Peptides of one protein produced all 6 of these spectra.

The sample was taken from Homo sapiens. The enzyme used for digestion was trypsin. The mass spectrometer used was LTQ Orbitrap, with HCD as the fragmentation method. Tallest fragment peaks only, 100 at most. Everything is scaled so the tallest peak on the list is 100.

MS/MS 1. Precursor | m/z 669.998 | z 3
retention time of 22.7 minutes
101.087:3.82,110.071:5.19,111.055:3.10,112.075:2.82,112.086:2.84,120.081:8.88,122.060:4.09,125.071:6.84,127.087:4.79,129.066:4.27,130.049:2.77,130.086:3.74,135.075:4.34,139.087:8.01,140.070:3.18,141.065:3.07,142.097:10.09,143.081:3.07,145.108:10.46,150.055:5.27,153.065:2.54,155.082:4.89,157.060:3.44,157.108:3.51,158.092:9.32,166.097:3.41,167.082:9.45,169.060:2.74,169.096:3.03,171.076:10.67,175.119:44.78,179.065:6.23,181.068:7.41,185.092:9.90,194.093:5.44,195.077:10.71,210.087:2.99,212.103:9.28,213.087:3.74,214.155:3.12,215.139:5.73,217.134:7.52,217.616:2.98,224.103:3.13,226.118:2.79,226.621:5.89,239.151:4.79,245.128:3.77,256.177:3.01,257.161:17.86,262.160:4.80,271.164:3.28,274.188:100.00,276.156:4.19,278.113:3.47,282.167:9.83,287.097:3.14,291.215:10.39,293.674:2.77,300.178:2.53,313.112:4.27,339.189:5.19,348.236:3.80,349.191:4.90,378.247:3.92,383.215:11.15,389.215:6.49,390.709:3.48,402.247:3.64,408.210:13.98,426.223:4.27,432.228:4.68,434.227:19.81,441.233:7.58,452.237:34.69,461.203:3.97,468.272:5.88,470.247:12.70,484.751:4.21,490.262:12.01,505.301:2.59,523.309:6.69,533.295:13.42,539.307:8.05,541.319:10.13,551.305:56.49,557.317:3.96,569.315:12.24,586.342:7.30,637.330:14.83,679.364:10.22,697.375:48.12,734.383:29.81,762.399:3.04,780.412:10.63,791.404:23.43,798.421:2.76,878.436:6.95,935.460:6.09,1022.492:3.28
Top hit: [iTRAQ4plex]-HTSVQTTSSGSGPFTDVR
Match confidence: secure, 99%
Runners-up: n/a
Interpreted peaks:
- y2, 274.19
- b4-H2O, 551.31
- b5, 697.38
- y1, 175.12
- b3-H2O, 452.24
- y6, 734.38
- y7, 791.40
- y2-NH3, 257.16
- y5, 637.33
- b3, 470.25
- b4, 569.32
- y4, 490.26
- b2, 383.22
- b6-H2O, 780.41
- tag ion, 145.11
- b5-H2O, 679.36
- a4, 541.32
- b1, 282.17
- y1-NH3, 158.09
- imm. F, 120.08
- b7-H2O^2, 441.23
- int. PF-CO, 217.13
- y8, 878.44
- y3, 389.22
- y9, 935.46
- b3-H2O^2, 226.62
- imm. H, 110.07
- b5^2, 349.19
- int. GP, 155.08
- int. GP-CO, 127.09
- b8-H2O^2, 484.75
- b4-H2O^2, 276.16
- int. PFTD, 461.20
- int. PF, 245.13
- y1-H2O, 157.11
- b6-H2O^2, 390.71
- y10, 1022.49
- y2-H2O, 256.18
- imm. R-NH3, 112.09
- b6, 798.42

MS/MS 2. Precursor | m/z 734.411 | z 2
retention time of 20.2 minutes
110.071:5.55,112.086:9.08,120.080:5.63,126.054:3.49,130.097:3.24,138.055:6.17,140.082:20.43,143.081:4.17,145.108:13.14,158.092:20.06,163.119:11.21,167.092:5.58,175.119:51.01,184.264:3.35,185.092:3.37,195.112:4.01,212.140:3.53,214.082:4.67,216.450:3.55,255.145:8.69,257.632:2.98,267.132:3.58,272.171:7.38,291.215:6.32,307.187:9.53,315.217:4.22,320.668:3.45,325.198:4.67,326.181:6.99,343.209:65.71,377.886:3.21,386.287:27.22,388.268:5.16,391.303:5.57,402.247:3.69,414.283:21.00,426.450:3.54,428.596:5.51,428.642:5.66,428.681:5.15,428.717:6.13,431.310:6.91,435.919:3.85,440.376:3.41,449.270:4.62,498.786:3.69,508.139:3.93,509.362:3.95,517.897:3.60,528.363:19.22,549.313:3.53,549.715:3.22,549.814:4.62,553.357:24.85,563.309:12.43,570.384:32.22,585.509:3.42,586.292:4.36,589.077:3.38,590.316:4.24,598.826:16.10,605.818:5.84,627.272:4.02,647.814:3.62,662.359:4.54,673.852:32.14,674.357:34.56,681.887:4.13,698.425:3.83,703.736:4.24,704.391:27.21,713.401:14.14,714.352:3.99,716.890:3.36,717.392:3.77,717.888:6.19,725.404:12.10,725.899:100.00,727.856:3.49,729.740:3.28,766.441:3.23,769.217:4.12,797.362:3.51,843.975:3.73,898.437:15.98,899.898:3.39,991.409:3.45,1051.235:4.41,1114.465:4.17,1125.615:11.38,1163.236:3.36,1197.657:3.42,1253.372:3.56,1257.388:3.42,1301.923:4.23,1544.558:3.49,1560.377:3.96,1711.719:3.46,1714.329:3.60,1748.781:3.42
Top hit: [iTRAQ4plex]-LGVRPSQGGEAPR
Match confidence: secure, 99%
Runners-up: n/a
Interpreted peaks:
- parent-NH3^2, 725.90
- y3, 343.21
- y1, 175.12
- b4, 570.38
- a3, 386.29
- b4-NH3, 553.36
- b3, 414.28
- y1-NH3, 158.09
- b11^2, 598.83
- y9, 898.44
- tag ion, 145.11
- b10^2, 563.31
- parent-H2O^2, 725.40
- b10, 1125.62
- imm. R-NH3, 112.09
- y2-NH3, 255.15
- y2, 272.17
- y3-NH3, 326.18
- y12^2, 605.82
- y3-H2O, 325.20
- y6, 586.29
- b11-NH3^2, 590.32
- b2, 315.22
- y7, 714.35
- b9^2, 498.79
- int. PS, 185.09

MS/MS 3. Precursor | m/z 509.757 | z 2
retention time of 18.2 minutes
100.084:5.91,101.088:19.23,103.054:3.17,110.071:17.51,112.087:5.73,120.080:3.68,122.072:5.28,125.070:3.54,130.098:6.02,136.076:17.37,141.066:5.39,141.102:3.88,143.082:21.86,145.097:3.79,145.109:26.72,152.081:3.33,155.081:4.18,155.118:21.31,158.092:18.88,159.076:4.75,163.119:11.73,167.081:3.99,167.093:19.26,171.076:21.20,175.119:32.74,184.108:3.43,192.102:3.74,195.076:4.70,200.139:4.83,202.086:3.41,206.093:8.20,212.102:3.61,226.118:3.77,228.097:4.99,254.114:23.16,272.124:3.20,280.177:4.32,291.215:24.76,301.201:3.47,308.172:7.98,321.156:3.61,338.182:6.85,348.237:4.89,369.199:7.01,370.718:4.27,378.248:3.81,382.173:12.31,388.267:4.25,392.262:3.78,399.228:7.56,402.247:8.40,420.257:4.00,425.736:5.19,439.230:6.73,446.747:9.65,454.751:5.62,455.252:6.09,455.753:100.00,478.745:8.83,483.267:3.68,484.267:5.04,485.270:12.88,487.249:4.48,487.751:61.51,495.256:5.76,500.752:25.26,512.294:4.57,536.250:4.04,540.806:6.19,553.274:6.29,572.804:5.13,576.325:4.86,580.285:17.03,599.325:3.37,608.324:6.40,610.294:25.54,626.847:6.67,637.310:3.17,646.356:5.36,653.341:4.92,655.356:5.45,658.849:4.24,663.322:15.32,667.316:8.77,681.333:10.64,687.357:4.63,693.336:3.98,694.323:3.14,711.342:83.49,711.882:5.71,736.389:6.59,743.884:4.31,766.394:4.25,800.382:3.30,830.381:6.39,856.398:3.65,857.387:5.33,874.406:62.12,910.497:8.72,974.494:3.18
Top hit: [iTRAQ4plex]-YTGNTYR
Match confidence: secure, 99%
Runners-up: n/a
Interpreted peaks:
- y6, 711.34
- y1, 175.12
- tag ion, 145.11
- y5, 610.29
- parent-H2O^2, 500.75
- y1-NH3, 158.09
- imm. Y, 136.08
- b4, 580.29
- b5-H2O, 663.32
- b5, 681.33
- b1, 308.17
- y2, 338.18
- y3, 439.23
- y4, 553.27
- imm. R-NH3, 112.09
- a5, 653.34
- a1, 280.18
- y4-NH3, 536.25
- y6-H2O, 693.34
- y2-NH3, 321.16

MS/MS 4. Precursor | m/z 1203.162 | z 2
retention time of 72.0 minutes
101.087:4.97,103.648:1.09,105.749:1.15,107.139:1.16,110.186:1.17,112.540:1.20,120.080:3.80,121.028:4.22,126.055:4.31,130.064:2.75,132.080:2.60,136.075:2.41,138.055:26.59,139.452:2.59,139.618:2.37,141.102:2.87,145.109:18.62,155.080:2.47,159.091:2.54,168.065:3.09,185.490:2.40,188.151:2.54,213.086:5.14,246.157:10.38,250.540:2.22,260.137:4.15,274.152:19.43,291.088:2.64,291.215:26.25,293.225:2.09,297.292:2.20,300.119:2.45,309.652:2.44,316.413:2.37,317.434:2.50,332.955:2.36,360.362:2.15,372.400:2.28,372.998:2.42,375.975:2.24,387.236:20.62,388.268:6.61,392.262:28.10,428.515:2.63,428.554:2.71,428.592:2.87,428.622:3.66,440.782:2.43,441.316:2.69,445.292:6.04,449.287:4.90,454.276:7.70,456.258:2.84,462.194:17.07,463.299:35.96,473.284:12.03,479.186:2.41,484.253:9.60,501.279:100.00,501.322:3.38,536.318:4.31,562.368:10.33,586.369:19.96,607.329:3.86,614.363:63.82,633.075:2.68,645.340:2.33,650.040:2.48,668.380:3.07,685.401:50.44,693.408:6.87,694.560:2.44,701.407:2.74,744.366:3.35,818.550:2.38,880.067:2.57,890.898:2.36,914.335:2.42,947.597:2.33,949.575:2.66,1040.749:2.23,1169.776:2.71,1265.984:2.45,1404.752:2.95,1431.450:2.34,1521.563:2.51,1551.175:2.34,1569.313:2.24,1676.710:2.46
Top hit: [iTRAQ4plex]-EINLAPDSSSVVVSGLMVATK[iTRAQ4plex]
Match confidence: secure, 99%
Runners-up: n/a
Interpreted peaks:
- b3, 501.28
- b4, 614.36
- b5, 685.40
- y3, 463.30
- y2, 392.26
- y1, 291.22
- b2, 387.24
- a4, 586.37
- b1, 274.15
- tag ion, 145.11
- a3, 473.28
- a1, 246.16
- y4, 562.37
- b3-NH3, 484.25
- y5, 693.41
- y3-H2O, 445.29
- int. PD, 213.09
- b5-NH3, 668.38
- int. PDS, 300.12

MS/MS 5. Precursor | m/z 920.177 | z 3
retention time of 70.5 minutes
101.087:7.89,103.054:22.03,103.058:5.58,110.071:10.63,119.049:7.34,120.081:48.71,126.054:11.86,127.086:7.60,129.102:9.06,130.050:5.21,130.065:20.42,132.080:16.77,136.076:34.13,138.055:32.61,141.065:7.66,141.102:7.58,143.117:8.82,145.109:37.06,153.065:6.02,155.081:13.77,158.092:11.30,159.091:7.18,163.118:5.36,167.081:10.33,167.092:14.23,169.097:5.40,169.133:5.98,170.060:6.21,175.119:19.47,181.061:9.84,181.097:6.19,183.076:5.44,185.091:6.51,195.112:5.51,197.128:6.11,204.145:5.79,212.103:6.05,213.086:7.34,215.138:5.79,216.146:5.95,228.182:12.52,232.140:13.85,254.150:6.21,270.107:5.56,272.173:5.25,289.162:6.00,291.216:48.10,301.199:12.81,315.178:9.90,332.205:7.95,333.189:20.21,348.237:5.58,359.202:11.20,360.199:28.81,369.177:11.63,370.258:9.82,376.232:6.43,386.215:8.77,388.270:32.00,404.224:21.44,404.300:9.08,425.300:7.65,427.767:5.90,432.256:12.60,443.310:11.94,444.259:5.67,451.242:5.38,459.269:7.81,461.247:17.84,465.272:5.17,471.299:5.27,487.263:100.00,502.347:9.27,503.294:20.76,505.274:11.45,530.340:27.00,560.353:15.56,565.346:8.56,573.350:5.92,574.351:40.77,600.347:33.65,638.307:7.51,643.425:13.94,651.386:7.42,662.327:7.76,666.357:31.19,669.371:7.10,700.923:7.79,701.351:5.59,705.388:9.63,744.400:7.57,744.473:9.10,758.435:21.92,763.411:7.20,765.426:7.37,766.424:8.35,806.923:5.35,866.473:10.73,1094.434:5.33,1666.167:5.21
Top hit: [iTRAQ4plex]-STATISGLK[iTRAQ4plex]PGVDYTITVYAVTGR
Match confidence: secure, 99%
Runners-up: n/a
Interpreted peaks:
- b4-H2O, 487.26
- b9^2, 574.35
- tag ion, 145.11
- imm. Y, 136.08
- b5-H2O, 600.35
- y6, 666.36
- int. SGLK[iTRAQ4plex], 530.34
- b13^2, 758.44
- b3, 404.22
- y5, 503.29
- b2, 333.19
- y1, 175.12
- b1, 232.14
- y4, 432.26
- int. GLK[iTRAQ4plex], 443.31
- int. PGVD, 369.18
- b4, 505.27
- y1-NH3, 158.09
- y8, 866.47
- b2-H2O, 315.18
- b6, 705.39
- b3-H2O, 386.22
- b9-H2O^2, 565.35
- b12^2, 700.92
- b7-H2O, 744.40
- b11^2, 651.39
- y7, 765.43
- a3, 376.23
- int. PGV, 254.15
- a1, 204.15

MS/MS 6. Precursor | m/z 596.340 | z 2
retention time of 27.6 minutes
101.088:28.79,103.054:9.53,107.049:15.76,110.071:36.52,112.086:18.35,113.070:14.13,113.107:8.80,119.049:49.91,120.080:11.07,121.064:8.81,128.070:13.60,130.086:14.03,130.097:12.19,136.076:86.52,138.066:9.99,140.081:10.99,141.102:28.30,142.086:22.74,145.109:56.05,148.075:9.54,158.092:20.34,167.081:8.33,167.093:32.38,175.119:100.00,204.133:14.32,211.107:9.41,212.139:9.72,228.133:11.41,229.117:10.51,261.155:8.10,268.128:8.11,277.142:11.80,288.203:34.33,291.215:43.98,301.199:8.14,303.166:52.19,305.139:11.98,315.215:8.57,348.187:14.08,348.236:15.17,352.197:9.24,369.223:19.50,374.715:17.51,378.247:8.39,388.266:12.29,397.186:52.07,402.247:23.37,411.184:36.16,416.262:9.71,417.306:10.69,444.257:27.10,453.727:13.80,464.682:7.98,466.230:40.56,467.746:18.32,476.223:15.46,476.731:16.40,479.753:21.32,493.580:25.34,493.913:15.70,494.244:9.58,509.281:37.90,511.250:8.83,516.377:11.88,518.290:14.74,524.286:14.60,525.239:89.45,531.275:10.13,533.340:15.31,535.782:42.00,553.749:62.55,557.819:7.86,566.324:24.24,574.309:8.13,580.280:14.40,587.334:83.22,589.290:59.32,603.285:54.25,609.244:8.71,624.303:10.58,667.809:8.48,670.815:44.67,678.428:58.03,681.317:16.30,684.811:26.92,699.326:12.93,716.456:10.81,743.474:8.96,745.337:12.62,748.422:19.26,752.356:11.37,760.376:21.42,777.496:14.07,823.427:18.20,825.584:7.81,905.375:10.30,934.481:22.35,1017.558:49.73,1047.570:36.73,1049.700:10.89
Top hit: [iTRAQ4plex]-IGEK[iTRAQ4plex]WDR
Match confidence: probable, 95%
Runners-up: n/a
Interpreted peaks:
- y1, 175.12
- parent-H2O^2, 587.33
- tag ion, 145.11
- b6, 1017.56
- b6^2, 509.28
- b3, 444.26
- y6, 934.48
- y1-NH3, 158.09
- y4, 748.42
- imm. R-NH3, 112.09
- y6^2, 467.75
- y4^2, 374.72
- y3, 476.22
- b4, 716.46
- a3, 416.26
- b2, 315.22

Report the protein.
Fibronectin (FN1, P02751).